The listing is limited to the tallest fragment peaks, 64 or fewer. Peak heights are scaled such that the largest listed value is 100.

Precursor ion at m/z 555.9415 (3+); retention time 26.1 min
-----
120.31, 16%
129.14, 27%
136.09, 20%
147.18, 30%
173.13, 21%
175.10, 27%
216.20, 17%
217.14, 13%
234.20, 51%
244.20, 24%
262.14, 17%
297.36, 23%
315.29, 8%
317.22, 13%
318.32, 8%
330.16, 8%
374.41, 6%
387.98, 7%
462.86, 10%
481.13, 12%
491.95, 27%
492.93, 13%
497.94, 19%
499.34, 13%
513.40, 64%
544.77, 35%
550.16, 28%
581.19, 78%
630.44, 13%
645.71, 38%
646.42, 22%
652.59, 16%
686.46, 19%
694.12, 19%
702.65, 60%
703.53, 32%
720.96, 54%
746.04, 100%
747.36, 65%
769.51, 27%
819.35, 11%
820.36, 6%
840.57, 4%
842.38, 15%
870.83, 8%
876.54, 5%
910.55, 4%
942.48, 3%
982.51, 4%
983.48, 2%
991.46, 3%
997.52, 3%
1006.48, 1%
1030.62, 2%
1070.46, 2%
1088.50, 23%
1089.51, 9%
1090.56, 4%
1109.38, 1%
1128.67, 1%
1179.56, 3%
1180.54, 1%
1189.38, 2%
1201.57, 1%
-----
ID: NFTNTPDESTKNLGK
Match probability: 99%
Other contenders: none in contention
Modified residues: none; Chemical formula: C70H112N20O27; Bonds covered: 10 of 14; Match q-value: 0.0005; Protein's organism: Mus musculus; Measured neutral mass: 1664.803 Da; Residues the ladder does not order: N1-F2, N4-T5, T10-K11, L13-G14
Peak identities: 129.14 [y1-H2O+]; 147.18 [y1+]; 216.20 [y4++]; 234.20 [a2+]; 262.14 [b2+]; 317.22 [y3+]; 374.41 [y7++]; 544.77 [y10++]; 652.59 [y12++]; 702.65 [y13++]; 747.36 [y7+]; 876.54 [y8+]; 991.46 [y9+]; 1006.48 [b9+]; 1088.50 [y10+]; 1089.51 [y10+ M+1]

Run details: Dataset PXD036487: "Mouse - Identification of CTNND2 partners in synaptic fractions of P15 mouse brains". Sample species: Mus musculus. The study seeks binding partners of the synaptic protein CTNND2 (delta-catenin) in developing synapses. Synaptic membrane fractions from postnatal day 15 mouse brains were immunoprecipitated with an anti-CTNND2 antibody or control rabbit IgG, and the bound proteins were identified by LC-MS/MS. Sample conditions: strain: Swiss; material: brain synaptic membrane fraction; time: postnatal day 15. Digestion protease: trypsin. Fragmentation: HCD; instrument: Orbitrap Fusion. Fragment masses are of low resolution, good to about 0.5 m/z.